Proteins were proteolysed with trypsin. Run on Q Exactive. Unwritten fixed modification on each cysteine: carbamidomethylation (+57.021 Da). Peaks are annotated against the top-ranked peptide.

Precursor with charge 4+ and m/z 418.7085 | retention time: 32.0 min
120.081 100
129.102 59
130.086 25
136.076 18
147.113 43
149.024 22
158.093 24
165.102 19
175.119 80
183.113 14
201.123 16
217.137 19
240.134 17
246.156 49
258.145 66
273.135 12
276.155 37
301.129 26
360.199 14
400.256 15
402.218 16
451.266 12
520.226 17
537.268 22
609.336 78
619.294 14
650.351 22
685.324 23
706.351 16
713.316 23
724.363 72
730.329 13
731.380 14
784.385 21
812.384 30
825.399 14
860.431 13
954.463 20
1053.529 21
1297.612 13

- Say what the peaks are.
  y1 147.113
y2 276.155
y4 520.226
y5 619.294
y7 860.431
y10 1297.612
b6 812.384
b8 1053.529
y1-H2O 129.102
y1-NH3 130.086
y2-H2O 258.145
y6-NH3 730.329
a6 784.385
imm. F 120.081
imm. Y 136.076

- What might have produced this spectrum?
  VFQHYHIQVEDEK - 99%

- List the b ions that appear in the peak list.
  b6 and b8.

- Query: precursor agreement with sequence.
  Calculated m/z: 418.7086; error: -0.2 ppm.